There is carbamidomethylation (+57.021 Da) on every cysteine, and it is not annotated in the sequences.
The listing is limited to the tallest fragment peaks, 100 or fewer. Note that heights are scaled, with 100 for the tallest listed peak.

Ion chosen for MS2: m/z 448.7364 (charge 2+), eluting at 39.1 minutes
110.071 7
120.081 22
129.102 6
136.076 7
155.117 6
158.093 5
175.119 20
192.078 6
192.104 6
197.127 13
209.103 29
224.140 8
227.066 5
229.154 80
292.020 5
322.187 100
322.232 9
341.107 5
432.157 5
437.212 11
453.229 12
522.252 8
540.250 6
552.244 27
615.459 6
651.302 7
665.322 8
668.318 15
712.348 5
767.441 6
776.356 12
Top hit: AHLMSQPL [very high, 98%]
PTMs: none; Chemical formula: C39H65N11O11S; Calculated mass: 895.4586 Da; Mass error: -0.4 ppm; Explained intensity: 54%; Cleavages seen: 4 of 7; Precursor neutral mass: 895.458 Da; Peptide ends: one end was not made by the enzyme; Order not fixed by the main ion series: A1-H2, S5-Q6, P7-L8
Annotated peaks:
* 229.154 = y2
* 209.103 = b2
* 322.187 = b3
* 453.229 = b4
* 668.318 = b6
* 522.252 = b5-H2O
* 110.071 = Imm-H

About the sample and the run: Origin (species): Homo sapiens. Proteins were digested with trypsin. Instrument and fragmentation method: Orbitrap Exploris 480, HCD.